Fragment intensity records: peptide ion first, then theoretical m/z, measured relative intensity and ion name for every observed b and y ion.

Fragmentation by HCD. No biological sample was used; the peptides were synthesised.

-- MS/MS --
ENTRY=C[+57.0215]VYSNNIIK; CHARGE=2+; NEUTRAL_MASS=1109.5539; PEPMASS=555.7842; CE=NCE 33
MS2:
(147.1128 35) [y_1]
(244.1656 7) [y_4^2+]
(260.1064 32) [b_2]
(260.1969 10) [y_2]
(373.2809 5) [y_3]
(423.1697 4) [b_3]
(487.3239 5) [y_4]
(601.3668 6) [y_5]
(688.3988 29) [y_6]
(851.4622 100) [y_7]
(950.5306 8) [y_8]

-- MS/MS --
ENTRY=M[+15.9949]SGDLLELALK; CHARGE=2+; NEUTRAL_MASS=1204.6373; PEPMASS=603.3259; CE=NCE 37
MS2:
(147.1128 100) [y_1]
(235.0747 68) [b_2]
(260.1969 85) [y_2]
(292.0962 10) [b_3]
(331.2340 87) [y_3]
(407.1231 35) [b_4]
(444.3181 72) [y_4]
(520.2072 11) [b_5]
(573.3607 68) [y_5]
(633.2913 7) [b_6]
(686.4447 67) [y_6]
(762.3339 17) [b_7]
(914.5557 10) [y_8]
(971.5771 25) [y_9]
(1058.6093 17) [y_10]

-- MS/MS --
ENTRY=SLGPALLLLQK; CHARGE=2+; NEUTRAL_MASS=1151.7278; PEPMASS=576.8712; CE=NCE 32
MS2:
(147.1128 21) [y_1]
(201.1234 74) [b_2]
(258.1448 39) [b_3]
(275.1714 23) [y_2]
(307.7154 1) [y_5^2+]
(355.1976 1) [b_4]
(364.2574 1) [y_6^2+]
(388.2554 39) [y_3]
(399.7760 1) [y_7^2+]
(426.2347 3) [b_5]
(448.3024 100) [y_8^2+]
(476.8131 21) [y_9^2+]
(501.3395 51) [y_4]
(533.3552 1) [y_10^2+]
(539.3188 3) [b_6]
(614.4236 70) [y_5]
(652.4028 2) [b_7]
(727.5076 49) [y_6]
(765.4869 1) [b_8]
(798.5447 45) [y_7]
(878.5710 1) [b_9]
(895.5975 26) [y_8]
(952.6190 85) [y_9]
(1065.7030 1) [y_10]

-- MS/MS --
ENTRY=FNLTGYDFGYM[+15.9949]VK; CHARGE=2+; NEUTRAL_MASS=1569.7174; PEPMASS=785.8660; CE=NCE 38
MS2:
(147.1128 8) [y_1]
(246.1812 7) [y_2]
(262.1186 100) [b_2]
(375.2027 9) [b_3]
(393.2166 15) [y_3]
(476.2504 1) [b_4]
(556.2800 4) [y_4]
(613.3014 12) [y_5]
(760.3698 12) [y_6]
(875.3968 8) [y_7]
(1038.4601 3) [y_8]
(1095.4816 7) [y_9]
(1196.5293 5) [y_10]
(1309.6133 1) [y_11]